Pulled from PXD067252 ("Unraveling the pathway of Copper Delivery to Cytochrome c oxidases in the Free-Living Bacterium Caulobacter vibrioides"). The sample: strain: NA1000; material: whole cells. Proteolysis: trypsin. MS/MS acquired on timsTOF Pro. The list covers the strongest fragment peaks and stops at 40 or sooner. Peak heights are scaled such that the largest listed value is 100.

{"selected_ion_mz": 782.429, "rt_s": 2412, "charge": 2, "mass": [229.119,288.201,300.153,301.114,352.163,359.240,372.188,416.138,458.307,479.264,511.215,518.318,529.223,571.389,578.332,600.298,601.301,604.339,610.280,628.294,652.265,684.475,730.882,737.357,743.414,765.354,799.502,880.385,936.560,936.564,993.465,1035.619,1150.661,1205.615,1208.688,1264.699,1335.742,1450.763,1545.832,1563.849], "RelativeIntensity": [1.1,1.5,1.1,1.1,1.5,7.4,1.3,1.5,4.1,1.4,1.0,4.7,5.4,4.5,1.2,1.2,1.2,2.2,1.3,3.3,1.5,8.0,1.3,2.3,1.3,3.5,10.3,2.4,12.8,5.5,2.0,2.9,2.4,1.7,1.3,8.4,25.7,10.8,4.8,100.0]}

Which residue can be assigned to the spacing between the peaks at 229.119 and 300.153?
Difference 71.034, in line with alanine (A) (residue mass 71.037).

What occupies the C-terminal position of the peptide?
Arginine, written R.

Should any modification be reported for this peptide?
No modification to report.

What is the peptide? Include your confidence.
{"LDAGGDVHDLLVAIR": 0.99}

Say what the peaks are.
- 1563.849: prec
- 1335.742: y13
- 1450.763: y14
- 799.502: y7
- 1264.699: y12
- 684.475: y6
- 359.240: y3
- 936.564: y8
- 529.223: b6
- 518.318: y9^2+
- 571.389: y5
- 458.307: y4
- 765.354: b8
- 628.294: b7
- 1035.619: y9
- 1150.661: y10
- 880.385: b9
- 737.357: a8
- 604.339: y11^2+
- 993.465: b10
- 1205.615: b12
- 352.163: int(DVH)
- 288.201: y2
- 479.264: int(HDLL)
- 610.280: b7-H2O
- 600.298: a7
- 229.119: b2
- 301.114: int(DAGG)
- 300.153: b3
- 511.215: b6-H2O

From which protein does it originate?
DUF2939 domain-containing protein (CCNA_00039, A0A0H3C4C3), residues 27 to 41.

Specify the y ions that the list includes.
y2, y3, y4, y5, y6, y7, y8, y9, y10, y11, y12, y13 and y14.